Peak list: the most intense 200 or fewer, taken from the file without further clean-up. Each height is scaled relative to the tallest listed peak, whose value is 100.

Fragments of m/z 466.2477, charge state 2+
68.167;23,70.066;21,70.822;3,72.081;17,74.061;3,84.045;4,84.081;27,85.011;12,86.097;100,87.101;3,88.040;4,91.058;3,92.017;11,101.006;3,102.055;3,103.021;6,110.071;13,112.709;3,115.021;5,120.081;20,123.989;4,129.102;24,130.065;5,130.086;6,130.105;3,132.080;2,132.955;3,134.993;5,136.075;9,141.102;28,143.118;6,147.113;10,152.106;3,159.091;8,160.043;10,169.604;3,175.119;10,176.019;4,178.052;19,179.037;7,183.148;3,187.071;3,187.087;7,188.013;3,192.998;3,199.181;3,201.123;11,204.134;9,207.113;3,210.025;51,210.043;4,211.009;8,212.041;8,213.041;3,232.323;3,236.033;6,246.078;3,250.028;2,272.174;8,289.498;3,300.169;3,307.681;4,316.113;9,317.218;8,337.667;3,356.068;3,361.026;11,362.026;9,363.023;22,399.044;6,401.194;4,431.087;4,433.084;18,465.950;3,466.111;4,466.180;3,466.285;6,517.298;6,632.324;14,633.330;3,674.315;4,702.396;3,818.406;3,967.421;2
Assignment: LWDAELGK
How sure: secure
Modifications: none
Calculated monoisotopic mass: 930.4811 Da
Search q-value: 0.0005
Precursor neutral mass: 930.481 Da
Residues the ladder does not order: A4-E5
Fragment matches:
  86.097 immonium L/I
  84.081 immonium K-NH3
  129.102 y1-H2O
  632.324 y6
  147.113 y1
  316.113 int(DAE)
  204.134 y2
  272.174 a2
  159.091 immonium W
  317.218 y3
  130.086 y1-NH3
  517.298 y5
  84.045 immonium E-H2O
  401.194 y7-NH3 2+
  88.040 immonium D
  633.330 y6 iso1
  818.406 y7
  300.169 b2
  102.055 immonium E
  87.101 immonium L/I iso1
  130.105 y1-H2O iso1

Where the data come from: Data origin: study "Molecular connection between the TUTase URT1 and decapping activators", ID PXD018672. Sample: Arabidopsis thaliana. Protein digestion was performed with trypsin.